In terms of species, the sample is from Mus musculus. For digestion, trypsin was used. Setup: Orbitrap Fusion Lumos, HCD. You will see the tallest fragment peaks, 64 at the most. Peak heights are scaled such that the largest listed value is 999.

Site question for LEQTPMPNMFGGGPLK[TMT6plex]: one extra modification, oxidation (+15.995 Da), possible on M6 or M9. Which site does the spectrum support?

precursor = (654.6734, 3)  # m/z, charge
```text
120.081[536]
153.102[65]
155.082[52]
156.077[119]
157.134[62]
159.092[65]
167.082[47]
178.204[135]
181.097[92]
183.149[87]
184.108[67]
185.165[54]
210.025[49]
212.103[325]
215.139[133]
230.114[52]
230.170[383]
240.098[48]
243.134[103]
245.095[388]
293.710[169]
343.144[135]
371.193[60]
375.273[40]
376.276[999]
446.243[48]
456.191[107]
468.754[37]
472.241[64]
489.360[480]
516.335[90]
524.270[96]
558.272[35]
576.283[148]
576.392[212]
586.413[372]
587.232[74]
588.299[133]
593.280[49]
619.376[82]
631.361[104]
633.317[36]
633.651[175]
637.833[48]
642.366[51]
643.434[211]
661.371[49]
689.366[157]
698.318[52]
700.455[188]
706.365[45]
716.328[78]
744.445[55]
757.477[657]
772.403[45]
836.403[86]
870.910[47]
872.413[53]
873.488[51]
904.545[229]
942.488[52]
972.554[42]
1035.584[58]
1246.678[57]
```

The site is M6, that is, LEQTPM[Oxidation]PNMFGGGPLK[TMT6plex]. Take b6 at 716.328, y8 at 1035.584 and y10 at 1246.678: this evidence fits M6 and not M9.

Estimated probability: 0.85
Next best: LEQTP[Oxidation]MPNMFGGGPLK[TMT6plex], 0.10
Assigned peaks (first sequence):
376.276 y1
757.477 y6
120.081 immonium F
489.360 y2
245.095 internal PM[Oxidation]
230.170 tag ion
586.413 y3
212.103 internal PN
904.545 y7
643.434 y4
700.455 y5
293.710 y3 2+
343.144 internal PNM
215.139 a2
456.191 internal PM[Oxidation]PN
243.134 b2
716.328 b6
587.232 internal PM[Oxidation]PNM
184.108 internal PN-CO
472.241 b4
371.193 b3
1035.584 y8
1246.678 y10
698.318 b6-H2O
230.114 internal QT
155.082 internal GP